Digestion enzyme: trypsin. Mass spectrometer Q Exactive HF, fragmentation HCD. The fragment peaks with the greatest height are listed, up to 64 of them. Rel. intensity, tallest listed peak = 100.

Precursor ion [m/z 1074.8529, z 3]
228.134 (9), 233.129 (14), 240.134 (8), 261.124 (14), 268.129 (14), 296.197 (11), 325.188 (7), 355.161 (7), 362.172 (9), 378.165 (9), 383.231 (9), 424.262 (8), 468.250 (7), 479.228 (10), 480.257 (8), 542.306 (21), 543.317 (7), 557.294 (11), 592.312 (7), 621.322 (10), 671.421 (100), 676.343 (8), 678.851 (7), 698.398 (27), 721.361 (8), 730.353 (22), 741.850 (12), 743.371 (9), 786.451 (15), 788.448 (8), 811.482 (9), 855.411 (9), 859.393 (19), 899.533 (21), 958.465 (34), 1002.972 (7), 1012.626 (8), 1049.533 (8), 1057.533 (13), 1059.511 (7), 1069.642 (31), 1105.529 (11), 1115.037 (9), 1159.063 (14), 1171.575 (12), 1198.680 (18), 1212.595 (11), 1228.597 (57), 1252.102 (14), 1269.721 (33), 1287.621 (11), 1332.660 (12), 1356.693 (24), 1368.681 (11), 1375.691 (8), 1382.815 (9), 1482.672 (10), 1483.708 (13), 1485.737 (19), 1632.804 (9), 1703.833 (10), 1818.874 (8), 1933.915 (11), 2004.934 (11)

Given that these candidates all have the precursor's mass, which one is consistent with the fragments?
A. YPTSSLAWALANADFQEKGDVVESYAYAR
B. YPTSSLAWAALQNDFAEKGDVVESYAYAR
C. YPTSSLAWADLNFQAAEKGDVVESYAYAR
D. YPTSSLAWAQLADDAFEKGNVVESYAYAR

D, that is, YPTSSLAWAQLADDAFEKGNVVESYAYAR.

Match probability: 0.99
Fragment ions:
a2	233.129
b2	261.124
b3	362.172
y4	480.257
PTSSLA internal	557.294
y12++	678.851
y6	730.353
y13++	743.371
y7	859.393
y8	958.465
y18++	1002.972
y9	1057.533
y19++	1059.511
b10	1105.529
y20-NH3++	1115.037
y21++	1159.063
y10	1171.575
y11	1228.597
y22++	1252.102
y23++	1287.621
y12	1356.693
y13	1485.737
y14	1632.804
y15	1703.833
y16	1818.874
y18	2004.934